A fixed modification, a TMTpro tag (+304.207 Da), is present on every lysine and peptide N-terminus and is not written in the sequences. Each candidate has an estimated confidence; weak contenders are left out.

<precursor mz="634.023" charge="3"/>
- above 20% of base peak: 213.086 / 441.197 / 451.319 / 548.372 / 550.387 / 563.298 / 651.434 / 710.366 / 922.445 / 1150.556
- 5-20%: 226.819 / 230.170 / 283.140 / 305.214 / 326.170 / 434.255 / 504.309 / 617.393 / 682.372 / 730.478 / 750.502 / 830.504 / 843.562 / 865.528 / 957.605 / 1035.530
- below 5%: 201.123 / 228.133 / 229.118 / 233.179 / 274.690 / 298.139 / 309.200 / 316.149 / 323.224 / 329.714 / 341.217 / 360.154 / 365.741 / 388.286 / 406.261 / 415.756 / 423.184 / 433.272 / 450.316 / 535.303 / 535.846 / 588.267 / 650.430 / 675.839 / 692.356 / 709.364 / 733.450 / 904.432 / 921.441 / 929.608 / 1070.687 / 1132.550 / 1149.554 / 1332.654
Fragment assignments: 451.319 y1 | 550.387 y2 | 651.434 y3 | 750.502 y4 | 865.528 y5 | 433.272 y5^2+ | 434.255 b1 | 563.298 b2 | 710.366 b3 | 922.445 b5 | 1035.530 b6 | 1150.556 b7 | 692.356 b3-H2O | 904.432 b5-H2O | 1132.550 b7-H2O | 1332.654 b9-H2O | 406.261 a1 | 535.303 a2 | 682.372 a3 | 201.123 int. VT | 213.086 int. PD | 229.118 int. DL | 298.139 int. DVT-H2O | 316.149 int. DVT | 326.170 int. PDL | 360.154 int. FPD | 441.197 int. PDLD | 305.214 intact tag
Peptide: EEFPDLDVTVK
Estimated probability: 0.99
Next best: -
Formula: C74[13C]14H140N14[15N]4O27; Matched intensity: 78%; Backbone bonds with an ion: 9 of 10; Protein match: S1 motif domain-containing protein (Bd0954, Q6MPA5); Position in protein: 431-441; Protein's organism: Bdellovibrio bacteriovorus; Precursor neutral mass: 1899.047 Da; Stretches of unproven order: P4-D5
Likely interfering peptide: QALILNLPGQPK/3 at m/z 634.07, with 504.309 b2 | 548.372 y2 | 617.393 b3 | 730.478 b4 | 733.450 y4 | 830.504 y5 | 843.562 b5 | 957.605 b6 | 1070.687 b7

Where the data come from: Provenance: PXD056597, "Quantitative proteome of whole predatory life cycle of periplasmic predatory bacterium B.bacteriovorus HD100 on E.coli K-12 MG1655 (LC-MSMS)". Sample: Bdellovibrio bacteriovorus HD100. Experimental condition: strain: HD100 and K-12 MG1655; material: cell pellet; genotype: wild type; medium: Ca/HEPES buffer. Proteins were subjected to digestion with trypsin. The instrument was Orbitrap Fusion Lumos.